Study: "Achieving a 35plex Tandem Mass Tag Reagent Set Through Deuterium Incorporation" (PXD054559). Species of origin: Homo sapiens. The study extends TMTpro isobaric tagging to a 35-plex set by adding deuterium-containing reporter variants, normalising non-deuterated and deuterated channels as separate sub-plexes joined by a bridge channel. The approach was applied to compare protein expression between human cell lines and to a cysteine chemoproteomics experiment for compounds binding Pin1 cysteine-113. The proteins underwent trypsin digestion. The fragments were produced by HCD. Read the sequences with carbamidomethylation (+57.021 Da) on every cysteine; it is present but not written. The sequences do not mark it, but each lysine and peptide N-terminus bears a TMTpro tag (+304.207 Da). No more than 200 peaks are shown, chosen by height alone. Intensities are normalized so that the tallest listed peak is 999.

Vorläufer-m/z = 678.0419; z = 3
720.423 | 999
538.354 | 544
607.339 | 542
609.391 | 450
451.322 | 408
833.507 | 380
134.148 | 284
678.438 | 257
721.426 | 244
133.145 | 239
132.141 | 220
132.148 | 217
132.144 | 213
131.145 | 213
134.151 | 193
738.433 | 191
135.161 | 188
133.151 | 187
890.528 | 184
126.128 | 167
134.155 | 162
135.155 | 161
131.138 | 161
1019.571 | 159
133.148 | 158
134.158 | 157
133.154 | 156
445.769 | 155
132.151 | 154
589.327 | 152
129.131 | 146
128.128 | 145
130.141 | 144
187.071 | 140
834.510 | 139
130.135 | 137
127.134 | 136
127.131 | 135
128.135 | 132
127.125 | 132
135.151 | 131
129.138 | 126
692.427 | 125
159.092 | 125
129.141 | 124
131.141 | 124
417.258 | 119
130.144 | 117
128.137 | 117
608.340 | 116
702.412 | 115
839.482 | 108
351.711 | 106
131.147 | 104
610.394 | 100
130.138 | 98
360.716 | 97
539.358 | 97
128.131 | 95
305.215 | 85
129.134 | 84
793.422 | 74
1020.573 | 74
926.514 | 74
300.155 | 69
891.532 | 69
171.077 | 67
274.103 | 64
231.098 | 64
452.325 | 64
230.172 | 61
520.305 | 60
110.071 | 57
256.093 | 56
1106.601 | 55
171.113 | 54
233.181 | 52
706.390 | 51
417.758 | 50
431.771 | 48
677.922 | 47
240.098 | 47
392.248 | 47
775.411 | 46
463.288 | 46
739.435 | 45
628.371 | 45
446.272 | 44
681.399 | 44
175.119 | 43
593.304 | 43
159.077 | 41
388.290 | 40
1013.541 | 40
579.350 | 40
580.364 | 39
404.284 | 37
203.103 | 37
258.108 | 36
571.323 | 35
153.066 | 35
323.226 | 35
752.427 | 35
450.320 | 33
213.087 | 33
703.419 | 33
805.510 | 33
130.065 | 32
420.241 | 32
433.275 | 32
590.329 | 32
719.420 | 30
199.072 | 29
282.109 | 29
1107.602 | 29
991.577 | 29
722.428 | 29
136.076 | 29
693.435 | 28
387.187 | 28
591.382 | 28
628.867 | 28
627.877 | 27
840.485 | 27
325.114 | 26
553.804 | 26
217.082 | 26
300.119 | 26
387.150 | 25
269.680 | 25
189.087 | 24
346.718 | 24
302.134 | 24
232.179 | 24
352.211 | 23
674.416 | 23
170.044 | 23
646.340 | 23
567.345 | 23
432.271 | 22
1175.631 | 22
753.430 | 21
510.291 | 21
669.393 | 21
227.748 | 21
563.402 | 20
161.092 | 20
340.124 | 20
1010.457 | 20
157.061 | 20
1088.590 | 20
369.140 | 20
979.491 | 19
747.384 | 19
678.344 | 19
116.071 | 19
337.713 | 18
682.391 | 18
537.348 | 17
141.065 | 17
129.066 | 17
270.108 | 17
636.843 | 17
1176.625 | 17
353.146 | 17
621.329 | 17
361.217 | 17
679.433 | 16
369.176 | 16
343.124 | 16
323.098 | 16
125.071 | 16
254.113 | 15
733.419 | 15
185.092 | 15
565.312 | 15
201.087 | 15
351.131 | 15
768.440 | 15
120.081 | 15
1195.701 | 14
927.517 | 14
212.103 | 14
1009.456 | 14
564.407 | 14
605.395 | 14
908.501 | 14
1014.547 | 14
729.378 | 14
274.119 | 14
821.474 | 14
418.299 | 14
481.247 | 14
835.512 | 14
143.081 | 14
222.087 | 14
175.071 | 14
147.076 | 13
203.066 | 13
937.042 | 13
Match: SAGSILGESSTEASK - 99%
Molecular formula: C73[13C]14H148N18[15N]4O32
Matched intensity: 80%
Protein: Transcription factor RelB (RELB, Q01201)
Species: Homo sapiens
Measured neutral mass: 2031.104 Da
Stretches of unproven order: none
Assignments:
mz,ion
451.322,y1+
538.354,y2+
269.680,y2++
609.391,y3+
738.433,y4+
839.482,y5+
420.241,y5++
926.514,y6+
1013.541,y7+
392.248,b1+
463.288,b2+
520.305,b3+
607.339,b4+
720.423,b5+
833.507,b6+
890.528,b7+
1019.571,b8+
1106.601,b9+
591.382,y3-H2O+
360.716,y4-H2O++
821.474,y5-H2O+
908.501,y6-H2O+
589.327,b4-H2O+
702.412,b5-H2O+
1088.590,b9-H2O+
1175.631,b10-H2O+
692.427,a5+
805.510,a6+
991.577,a8+
129.066,internal-AG
141.065,internal-AS-H2O
147.076,internal-SS-CO
157.061,internal-SS-H2O
159.077,internal-AS
161.092,internal-ST-CO
171.077,internal-ST-H2O
171.113,internal-LG
175.071,internal-SS
187.071,internal-GE
189.087,internal-ST
199.072,internal-ES-H2O
201.087,internal-EA
203.103,internal-TE-CO
213.087,internal-TE-H2O
217.082,internal-ES
231.098,internal-TE
256.093,internal-GES-H2O
274.103,internal-GES
300.155,internal-LGE
302.134,internal-TEA
387.187,internal-LGES
305.215,intact tag
126.128,reporter
127.125,reporter
127.131,reporter
127.134,reporter
128.128,reporter
128.131,reporter
128.135,reporter
128.137,reporter
129.131,reporter
129.134,reporter
129.138,reporter
129.141,reporter
130.135,reporter
130.138,reporter
130.141,reporter
130.144,reporter
131.138,reporter
131.141,reporter
131.145,reporter
131.147,reporter
132.141,reporter
132.144,reporter
132.148,reporter
132.151,reporter
133.145,reporter
133.148,reporter
133.151,reporter
133.154,reporter
134.148,reporter
134.151,reporter
134.155,reporter
134.158,reporter
135.151,reporter
135.155,reporter
135.161,reporter
361.217,y4-H2O++ 13C
452.325,y1+ 13C
539.358,y2+ 13C
590.329,b4-H2O+ 13C
608.340,b4+ 13C
610.394,y3+ 13C
693.435,a5+ 13C
703.419,b5-H2O+ 13C
721.426,b5+ 13C
722.428,b5+ 13C2
739.435,y4+ 13C
834.510,b6+ 13C
835.512,b6+ 13C2
840.485,y5+ 13C
891.532,b7+ 13C
927.517,y6+ 13C
1014.547,y7+ 13C
1020.573,b8+ 13C
1107.602,b9+ 13C
1176.625,b10-H2O+ 13C